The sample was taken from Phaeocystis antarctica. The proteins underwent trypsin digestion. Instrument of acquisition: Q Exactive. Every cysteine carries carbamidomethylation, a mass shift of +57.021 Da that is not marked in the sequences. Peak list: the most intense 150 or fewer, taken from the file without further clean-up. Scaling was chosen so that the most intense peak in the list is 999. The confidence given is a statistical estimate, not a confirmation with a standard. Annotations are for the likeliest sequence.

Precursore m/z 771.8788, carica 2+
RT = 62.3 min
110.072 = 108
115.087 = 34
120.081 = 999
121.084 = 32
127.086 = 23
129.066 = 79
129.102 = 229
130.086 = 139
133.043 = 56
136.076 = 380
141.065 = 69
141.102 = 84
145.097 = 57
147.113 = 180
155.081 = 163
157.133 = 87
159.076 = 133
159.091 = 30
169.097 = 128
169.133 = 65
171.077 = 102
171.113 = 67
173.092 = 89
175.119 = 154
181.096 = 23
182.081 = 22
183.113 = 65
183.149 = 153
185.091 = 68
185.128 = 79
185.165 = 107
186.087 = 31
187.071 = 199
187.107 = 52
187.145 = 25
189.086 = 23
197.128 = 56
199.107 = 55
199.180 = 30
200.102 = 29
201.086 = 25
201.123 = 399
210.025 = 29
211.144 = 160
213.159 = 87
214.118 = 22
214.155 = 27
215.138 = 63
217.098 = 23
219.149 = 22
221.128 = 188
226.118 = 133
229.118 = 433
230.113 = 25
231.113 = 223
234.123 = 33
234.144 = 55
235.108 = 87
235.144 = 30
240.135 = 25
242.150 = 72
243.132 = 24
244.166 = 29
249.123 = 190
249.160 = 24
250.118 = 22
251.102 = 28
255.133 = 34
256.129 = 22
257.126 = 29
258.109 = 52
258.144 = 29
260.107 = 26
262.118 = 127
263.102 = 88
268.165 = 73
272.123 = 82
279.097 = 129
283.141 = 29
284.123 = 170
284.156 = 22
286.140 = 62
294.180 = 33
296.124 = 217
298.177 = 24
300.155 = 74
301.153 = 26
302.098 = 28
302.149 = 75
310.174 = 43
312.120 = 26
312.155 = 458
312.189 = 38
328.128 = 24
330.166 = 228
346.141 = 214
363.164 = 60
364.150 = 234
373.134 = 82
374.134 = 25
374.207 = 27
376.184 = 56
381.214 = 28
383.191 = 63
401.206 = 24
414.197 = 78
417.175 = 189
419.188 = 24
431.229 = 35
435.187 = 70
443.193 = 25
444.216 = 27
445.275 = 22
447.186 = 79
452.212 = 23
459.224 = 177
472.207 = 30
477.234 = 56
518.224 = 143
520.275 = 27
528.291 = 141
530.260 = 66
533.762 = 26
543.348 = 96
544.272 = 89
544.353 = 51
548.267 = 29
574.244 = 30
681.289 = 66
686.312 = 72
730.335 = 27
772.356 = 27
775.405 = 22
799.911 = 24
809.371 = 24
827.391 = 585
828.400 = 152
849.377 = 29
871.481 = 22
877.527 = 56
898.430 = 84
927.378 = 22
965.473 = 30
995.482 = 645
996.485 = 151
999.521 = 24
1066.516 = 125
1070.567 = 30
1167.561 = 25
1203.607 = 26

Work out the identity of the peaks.
147.113: y1 +K
310.174: y2 +Y
381.214: y3 +A
544.272: y4 +Y
730.335: y6 +GE
827.391: y7 +P
414.197: y7++
898.430: y8 +A
995.482: y9 +P
1066.516: y10 +A
533.762: y10++
1167.561: y11 +T
229.118: b2 +LD
376.184: b3 +F
477.234: b4 +T
548.267: b5 +A
129.102: y1-H2O
130.086: y1-NH3
809.371: y7-H2O
459.224: b4-H2O
530.260: b5-H2O
201.123: a2
520.275: a5
226.118: APG internal
240.135: APA internal
284.123: PGE internal
346.141: DFT-H2O internal
364.150: DFT internal
435.187: DFTA internal
447.186: PGEY internal
452.212: PAPGE internal
518.224: PGEYA internal
681.289: PGEYAY internal
120.081: imm F
136.076: imm Y
121.084: imm F M+1
828.400: y7 M+1
996.485: y9 M+1

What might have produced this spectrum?
LDFTAPAPGEYAYK - almost certain, 99%

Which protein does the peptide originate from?
Helicase ATP-binding domain-containing protein (PANT1444_LOCUS15778, A0A7S0F0X3), residues 729 to 742.

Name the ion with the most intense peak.
The peak at m/z 120.081 is assigned to imm F, which represents the immonium ion of phenylalanine.

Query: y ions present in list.
y1, y2, y3, y4, y6, y7, y8, y9, y10 and y11.

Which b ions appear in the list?
b2, b3, b4 and b5.